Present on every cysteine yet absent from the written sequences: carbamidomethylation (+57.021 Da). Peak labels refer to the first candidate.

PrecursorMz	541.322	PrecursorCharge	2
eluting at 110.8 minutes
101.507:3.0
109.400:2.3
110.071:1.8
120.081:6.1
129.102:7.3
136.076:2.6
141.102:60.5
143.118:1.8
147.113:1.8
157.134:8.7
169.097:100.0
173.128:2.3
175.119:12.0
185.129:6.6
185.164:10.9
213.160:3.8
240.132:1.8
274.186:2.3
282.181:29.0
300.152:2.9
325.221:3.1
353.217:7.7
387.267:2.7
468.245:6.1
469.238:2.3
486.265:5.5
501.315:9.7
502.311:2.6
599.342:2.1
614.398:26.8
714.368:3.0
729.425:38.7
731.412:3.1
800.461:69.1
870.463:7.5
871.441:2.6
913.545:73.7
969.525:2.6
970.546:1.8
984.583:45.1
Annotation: 141.102 = a(2), 157.134 = int AL-CO, 169.097 = b(2), 175.119 = y(1), 185.129 = int AL, 185.164 = int IV-CO, 213.160 = int IV, 274.186 = y(2), 282.181 = b(3), 325.221 = a(4), 353.217 = b(4), 387.267 = y(3), 468.245 = b(5), 501.315 = y(4), 614.398 = y(5), 729.425 = y(6), 800.461 = y(7), 913.545 = y(8), 984.583 = y(9)
Putative peptide: PALADLNIVR (confidence 99%)
Modified residues: none
Share of listed intensity explained: 89%
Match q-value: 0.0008
Observed mass: 1080.629 Da

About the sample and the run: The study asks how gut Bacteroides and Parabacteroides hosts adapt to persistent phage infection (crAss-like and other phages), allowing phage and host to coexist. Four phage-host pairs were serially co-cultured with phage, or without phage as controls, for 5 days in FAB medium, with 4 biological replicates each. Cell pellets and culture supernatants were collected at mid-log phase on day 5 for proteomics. The digest was prepared with trypsin. Instrument used: Orbitrap Exploris 480. Fragmentation used: HCD.